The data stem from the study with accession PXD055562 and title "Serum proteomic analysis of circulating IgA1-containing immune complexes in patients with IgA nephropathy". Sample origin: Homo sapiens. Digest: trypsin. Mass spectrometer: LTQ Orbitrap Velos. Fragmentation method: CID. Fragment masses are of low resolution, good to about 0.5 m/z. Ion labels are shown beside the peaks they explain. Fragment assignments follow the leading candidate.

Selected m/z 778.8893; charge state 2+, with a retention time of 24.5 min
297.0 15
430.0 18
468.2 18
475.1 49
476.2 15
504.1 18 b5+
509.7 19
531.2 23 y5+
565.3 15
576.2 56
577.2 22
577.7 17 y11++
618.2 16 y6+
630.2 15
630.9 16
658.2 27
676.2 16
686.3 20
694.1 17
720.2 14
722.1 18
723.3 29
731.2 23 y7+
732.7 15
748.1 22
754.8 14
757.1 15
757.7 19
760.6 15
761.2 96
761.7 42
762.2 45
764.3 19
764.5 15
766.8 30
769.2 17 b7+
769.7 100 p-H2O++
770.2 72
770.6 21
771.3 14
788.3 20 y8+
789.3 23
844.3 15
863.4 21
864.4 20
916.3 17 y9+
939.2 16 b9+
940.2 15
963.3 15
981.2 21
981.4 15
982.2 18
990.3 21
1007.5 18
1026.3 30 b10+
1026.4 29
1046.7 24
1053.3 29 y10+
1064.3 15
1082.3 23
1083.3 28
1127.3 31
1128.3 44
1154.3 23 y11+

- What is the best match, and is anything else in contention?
  ACEVTHQGLSSPVTK
Chance of being right: 98%
Alternatives: none found

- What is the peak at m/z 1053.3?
  Peak at m/z 1053.3, assigned y10+: the last 10 residues (HQGLSSPVTK), charge 1+.

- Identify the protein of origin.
  Immunoglobulin kappa constant (IGKC, P01834), residues 86 to 100 (other genes whose proteins hold it: 1).

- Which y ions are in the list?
  y5, y6, y7, y8, y9, y10 and y11.